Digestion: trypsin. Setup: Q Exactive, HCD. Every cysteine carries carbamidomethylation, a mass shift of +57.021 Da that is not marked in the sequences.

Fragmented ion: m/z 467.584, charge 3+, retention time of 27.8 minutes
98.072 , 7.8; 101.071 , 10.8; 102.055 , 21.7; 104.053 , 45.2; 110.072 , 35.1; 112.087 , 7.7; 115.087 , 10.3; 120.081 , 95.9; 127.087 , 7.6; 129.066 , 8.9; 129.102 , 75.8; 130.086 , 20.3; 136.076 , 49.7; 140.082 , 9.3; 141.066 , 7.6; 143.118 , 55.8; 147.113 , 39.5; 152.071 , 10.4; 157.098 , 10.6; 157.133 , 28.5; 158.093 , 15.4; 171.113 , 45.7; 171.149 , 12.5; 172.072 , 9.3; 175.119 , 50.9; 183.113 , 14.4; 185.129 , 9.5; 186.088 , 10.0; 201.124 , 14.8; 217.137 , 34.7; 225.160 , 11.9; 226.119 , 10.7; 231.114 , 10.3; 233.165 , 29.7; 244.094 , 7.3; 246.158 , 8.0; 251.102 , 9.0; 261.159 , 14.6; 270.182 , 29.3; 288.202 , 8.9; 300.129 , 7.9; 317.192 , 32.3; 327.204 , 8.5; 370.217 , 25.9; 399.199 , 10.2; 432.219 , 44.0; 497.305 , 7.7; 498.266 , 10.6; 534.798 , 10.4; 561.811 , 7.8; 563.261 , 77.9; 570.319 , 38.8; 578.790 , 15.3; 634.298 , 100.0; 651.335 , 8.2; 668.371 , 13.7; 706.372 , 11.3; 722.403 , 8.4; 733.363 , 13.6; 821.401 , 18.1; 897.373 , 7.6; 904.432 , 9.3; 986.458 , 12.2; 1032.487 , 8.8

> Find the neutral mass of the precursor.
Taking the proton mass 1.00728 off the m/z and then multiplying by 3 gives 1399.730 Da.

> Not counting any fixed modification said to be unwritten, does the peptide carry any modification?
No modifications to list.

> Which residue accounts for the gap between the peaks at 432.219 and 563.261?
Gap of 131.042 observed, consistent with residue mass 131.040 for methionine (M).

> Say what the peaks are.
[(175.119, "y1"), (246.158, "y2"), (317.192, "y3"), (432.219, "y4"), (563.261, "y5"), (634.298, "y6"), (733.363, "y7"), (904.432, "y9"), (1032.487, "y11"), (651.335, "y14²⁺"), (171.113, "b2"), (270.182, "b3"), (497.305, "b6"), (668.371, "b8"), (158.093, "y1-NH3"), (143.118, "a2"), (186.088, "internal-GAG"), (300.129, "internal-GAGN"), (327.204, "internal-AVVG"), (104.053, "immonium M"), (112.087, "immonium R-NH3")]

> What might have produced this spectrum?
VAVVGAGNVAMDAAR (0.85) / VAVIGGGNVAMDAAR (0.10)
The evidence is split between these peptides.

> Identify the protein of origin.
Glutamate synthase (NADPH), homotetrameric (gltA, B0MGB5, Anaerostipes caccae), residues 283 to 297.

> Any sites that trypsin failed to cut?
None present.

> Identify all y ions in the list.
y1, y2, y3, y4, y5, y6, y7, y9, y11 and y14.

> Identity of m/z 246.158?
m/z 246.158 is labelled y2, which refers to the last 2 residues (AR), charge 1+.